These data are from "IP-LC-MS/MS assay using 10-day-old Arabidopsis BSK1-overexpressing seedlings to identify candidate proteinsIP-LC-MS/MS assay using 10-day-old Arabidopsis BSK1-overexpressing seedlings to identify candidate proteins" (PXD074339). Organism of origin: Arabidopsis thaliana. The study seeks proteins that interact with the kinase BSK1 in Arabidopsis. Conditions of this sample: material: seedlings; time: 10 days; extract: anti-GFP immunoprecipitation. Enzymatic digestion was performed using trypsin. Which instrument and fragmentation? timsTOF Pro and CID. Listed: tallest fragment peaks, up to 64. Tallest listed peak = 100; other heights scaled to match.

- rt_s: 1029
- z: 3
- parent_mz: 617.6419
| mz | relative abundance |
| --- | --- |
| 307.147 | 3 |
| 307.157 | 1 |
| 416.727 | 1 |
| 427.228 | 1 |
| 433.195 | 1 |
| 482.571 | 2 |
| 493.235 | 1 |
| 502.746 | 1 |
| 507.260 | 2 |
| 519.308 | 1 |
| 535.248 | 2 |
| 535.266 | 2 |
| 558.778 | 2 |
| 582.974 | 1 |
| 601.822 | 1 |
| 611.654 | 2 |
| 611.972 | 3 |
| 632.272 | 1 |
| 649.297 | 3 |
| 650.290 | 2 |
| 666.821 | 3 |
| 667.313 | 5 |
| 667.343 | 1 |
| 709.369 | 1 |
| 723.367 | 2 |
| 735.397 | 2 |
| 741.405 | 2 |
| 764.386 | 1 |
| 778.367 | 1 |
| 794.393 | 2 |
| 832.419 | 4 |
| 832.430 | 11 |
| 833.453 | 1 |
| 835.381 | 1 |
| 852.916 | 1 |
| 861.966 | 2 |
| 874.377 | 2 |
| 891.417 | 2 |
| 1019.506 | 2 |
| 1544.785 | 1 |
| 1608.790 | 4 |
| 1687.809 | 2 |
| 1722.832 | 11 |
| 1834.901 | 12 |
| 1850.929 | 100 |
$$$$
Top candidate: KNEYNQNKPTDIVC(+57.02)K
P(correct): 99%
Modifications: carbamidomethylation on C14
Bonds covered: 11 of 14
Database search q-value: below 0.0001
Stretches of unproven order: E3-Y4, Q6-N7, T10-D11
Assignments: 307.147 [y2+] | 519.308 [y4+] | 832.419 [y7+] | 416.727 [y7++] | 601.822 [y10++] | 1608.790 [y13+] | 1722.832 [y14+] | 535.248 [b4+] | 649.297 [b5+] | 891.417 [b7+] | 1019.506 [b8+] | 558.778 [b9++] | 666.821 [b11++] | 723.367 [b12++] | 1544.785 [b13+] | 852.916 [b14++] | 632.272 [b5-NH3+] | 874.377 [b7-NH3+] | 764.386 [b13-NH3++] | 1687.809 [b14-NH3+] | 507.260 [a4+] | 611.654 [precursor-H2O+++] | 611.972 [precursor-NH3+++] | 1850.929 [precursor+]